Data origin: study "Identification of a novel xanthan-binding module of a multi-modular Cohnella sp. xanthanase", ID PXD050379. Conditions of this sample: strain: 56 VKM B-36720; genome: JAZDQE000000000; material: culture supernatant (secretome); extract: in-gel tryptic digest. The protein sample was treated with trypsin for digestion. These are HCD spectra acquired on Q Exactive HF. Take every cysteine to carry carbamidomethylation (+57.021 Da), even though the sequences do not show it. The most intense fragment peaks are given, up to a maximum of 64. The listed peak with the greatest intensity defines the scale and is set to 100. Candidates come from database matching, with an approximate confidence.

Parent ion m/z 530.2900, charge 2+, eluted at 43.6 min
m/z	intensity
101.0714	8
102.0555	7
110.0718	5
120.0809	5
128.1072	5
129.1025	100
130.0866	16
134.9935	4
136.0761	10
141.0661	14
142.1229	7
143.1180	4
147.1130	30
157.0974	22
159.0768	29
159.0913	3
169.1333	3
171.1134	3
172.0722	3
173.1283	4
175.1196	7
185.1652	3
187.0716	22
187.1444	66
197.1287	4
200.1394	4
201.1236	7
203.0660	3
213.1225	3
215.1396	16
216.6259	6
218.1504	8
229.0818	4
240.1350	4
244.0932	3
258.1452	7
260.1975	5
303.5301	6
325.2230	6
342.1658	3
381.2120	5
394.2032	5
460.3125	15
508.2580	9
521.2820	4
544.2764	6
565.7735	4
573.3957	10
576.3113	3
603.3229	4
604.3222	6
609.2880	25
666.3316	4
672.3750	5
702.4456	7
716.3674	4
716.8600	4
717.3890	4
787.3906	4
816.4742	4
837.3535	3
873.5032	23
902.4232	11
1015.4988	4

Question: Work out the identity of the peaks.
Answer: y1 +K = 147.11 | y2 +I = 260.20 | y4 +SL = 460.31 | y5 +I = 573.40 | y6 +E = 702.45 | y7 +N = 816.47 | y8 +G = 873.50 | b2 +GE = 187.07 | b3 +G = 244.09 | y1-H2O = 129.10 | y1-NH3 = 130.09 | a2 = 159.08 | precursor-H2O^2 = 521.28 | immonium E = 102.06

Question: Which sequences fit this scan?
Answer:
1. GEGNEISLIK: 99%

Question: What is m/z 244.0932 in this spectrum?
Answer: The peak at m/z 244.0932 comes from b3, that is, the first 3 residues (GEG), charge 1+.

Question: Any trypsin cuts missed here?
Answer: Missed cleavages: none.

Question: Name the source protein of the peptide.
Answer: Fe-S cluster assembly ATPase SufC (sufC, A0ABT6TFQ2, Cohnella hashimotonis), residues 111 to 120.

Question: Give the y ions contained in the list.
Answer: y1, y2, y4, y5, y6, y7 and y8.